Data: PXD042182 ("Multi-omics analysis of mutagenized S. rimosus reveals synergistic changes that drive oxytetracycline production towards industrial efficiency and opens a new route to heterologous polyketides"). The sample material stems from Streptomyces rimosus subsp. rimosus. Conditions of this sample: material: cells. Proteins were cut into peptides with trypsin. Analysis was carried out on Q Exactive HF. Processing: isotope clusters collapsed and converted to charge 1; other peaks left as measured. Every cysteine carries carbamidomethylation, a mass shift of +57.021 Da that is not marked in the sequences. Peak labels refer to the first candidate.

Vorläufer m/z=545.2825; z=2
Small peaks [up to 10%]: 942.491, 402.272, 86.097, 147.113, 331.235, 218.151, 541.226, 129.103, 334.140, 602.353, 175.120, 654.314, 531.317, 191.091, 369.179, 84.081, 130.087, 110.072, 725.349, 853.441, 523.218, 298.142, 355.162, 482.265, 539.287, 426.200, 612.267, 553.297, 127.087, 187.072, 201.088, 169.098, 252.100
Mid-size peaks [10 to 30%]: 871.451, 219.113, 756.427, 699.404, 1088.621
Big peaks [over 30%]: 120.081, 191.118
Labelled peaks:
120.08	Imm-F
191.12	a2
871.45	y9
219.11	b2
756.43	y8
699.40	y7
942.49	y10
402.27	y4
86.10	Imm-L/I
147.11	y1
331.24	y3
218.15	y2
129.10	y1-H2O
334.14	b3
602.35	y6
531.32	y5
369.18	PAEA internal
84.08	Imm-K-NH3
130.09	y1-NH3
853.44	y9-H2O
298.14	PAE internal
355.16	GPAE internal
482.27	PAEAL internal
553.30	PAEALA internal
187.07	AD internal
201.09	AE internal
169.10	PA internal
Plausible peptides:
1. FADGPAEALAK | 99%
Mods: none
Chemical formula: C49H76N12O16
Calculated monoisotopic mass: 1088.5502 Da
Matched intensity: 87%
Precursor neutral mass: 1088.550 Da